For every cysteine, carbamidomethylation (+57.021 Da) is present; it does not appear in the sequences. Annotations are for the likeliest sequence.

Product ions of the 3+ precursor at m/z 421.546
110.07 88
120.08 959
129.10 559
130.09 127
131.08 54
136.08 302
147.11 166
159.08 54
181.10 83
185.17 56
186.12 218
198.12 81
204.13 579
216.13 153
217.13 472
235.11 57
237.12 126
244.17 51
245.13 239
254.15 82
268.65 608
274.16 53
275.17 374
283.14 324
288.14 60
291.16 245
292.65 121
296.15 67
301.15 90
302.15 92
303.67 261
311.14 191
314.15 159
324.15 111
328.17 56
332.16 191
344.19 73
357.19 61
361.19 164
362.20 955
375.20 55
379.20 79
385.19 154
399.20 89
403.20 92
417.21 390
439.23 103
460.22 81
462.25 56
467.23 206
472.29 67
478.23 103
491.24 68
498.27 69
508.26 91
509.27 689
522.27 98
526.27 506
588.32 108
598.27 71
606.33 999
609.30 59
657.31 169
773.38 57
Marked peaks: 147.11 y(1); 204.13 y(2); 275.17 y(3); 362.20 y(4); 509.27 y(5); 606.33 y(6); 303.67 y(6) 2+; 216.13 b(2); 379.20 b(3); 526.27 b(4); 657.31 b(5); 129.10 y(1)-H2O; 130.09 y(1)-NH3; 186.12 y(2)-H2O; 344.19 y(4)-H2O; 588.32 y(6)-H2O; 198.12 b(2)-H2O; 361.19 b(3)-H2O; 181.10 b(3)-H2O 2+; 508.26 b(4)-H2O; 498.27 a(4); 131.08 internal SA-CO; 159.08 internal SA; 217.13 internal PF-CO; 235.11 internal FS; 245.13 internal PF; 283.14 internal YF-CO; 311.14 internal YF; 314.15 internal PFS-H2O; 332.16 internal PFS; 403.20 internal PFSA; 439.23 internal KYF; 460.22 internal PFSAG; 120.08 Imm-F; 136.08 Imm-Y
Call: SKYFMPFSAGK - 0.99
Modified residues: none
Chemical formula: C60H87N13O15S
Calculated monoisotopic mass: 1261.6165 Da
Matched intensity: 74%
Bond coverage: 9 of 10
From protein: Cytochrome P450 2C9 (CYP2C9, P11712)
Residues: 422-432
Neutral mass: 1261.616 Da
Residues whose order the peaks leave open: S1-K2

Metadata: The sample was obtained from Homo sapiens. Proteins were digested with trypsin. Frag. method: HCD.